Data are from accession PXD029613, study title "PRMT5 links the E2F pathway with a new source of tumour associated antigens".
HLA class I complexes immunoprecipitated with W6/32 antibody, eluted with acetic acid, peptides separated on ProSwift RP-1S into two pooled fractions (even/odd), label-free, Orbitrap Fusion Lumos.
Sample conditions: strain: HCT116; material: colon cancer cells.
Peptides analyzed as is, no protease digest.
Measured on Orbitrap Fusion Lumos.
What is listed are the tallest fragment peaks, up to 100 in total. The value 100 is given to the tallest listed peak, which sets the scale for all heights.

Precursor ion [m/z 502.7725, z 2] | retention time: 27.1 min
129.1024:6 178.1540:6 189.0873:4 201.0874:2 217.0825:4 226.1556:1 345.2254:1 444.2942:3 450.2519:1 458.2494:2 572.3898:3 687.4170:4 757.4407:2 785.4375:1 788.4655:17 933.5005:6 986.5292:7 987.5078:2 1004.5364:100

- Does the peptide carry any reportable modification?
  No.

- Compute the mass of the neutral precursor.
  Multiplying (m/z − 1.00728) by 2 gives a neutral mass of 1003.530 Da.

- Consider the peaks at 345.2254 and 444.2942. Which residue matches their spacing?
  The interval measures 99.0688 and matches valine (V), residue mass 99.0684.

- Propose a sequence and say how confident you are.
  1. SETDKVVRA | 0.99

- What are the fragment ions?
  m/z 1004.5364: prec
m/z 788.4655: y7
m/z 217.0825: b2
m/z 687.4170: y6
m/z 189.0873: a2
m/z 572.3898: y5
m/z 444.2942: y4
m/z 458.2494: b8++
m/z 345.2254: y3
m/z 450.2519: y8-H2O++